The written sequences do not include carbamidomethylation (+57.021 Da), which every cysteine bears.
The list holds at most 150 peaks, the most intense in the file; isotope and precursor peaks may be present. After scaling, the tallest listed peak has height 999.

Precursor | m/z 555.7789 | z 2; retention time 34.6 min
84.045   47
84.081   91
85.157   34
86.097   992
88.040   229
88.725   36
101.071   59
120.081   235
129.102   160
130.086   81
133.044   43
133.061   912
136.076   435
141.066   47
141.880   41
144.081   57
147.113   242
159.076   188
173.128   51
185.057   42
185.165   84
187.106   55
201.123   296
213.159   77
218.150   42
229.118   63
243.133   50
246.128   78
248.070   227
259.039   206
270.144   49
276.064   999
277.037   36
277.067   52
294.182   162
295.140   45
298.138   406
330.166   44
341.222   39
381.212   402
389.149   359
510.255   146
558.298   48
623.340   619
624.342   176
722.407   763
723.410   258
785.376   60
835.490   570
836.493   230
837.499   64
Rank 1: DCLVLQ(deam)SFK [low] / DCLVLESFK [low]
Another sequence also explains some of the peaks.
Ions assigned, assuming the first:
b2 276.064
Imm-L/I 86.097
y6 722.407
y5 623.340
y7 835.490
y3 381.212
b3 389.149
y6 M+1 723.410
y1 147.113
Imm-F 120.081
y7 M+1 836.493
a1 88.040
a2 248.070
y5 M+1 624.342
y2 294.182
y1-H2O 129.102
y4 510.255
Imm-K-NH3 84.081
internal-LV-CO 185.165
y1-NH3 130.086
internal-LV 213.159
y7 M+2 837.499
b2 M+1 277.067
internal-LQ(deam) 243.133
internal-LQ(deam)S 330.166
Imm-C(cam) 133.044

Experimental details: The material is from Homo sapiens. Conditions of this sample: run type: fraction series; strain: Hep3B; material: cells; health: hepatocellular carcinoma; method: Q Exactive, data-dependent LC-MS/MS; fraction: fraction 3. Peptide fragmentation: HCD.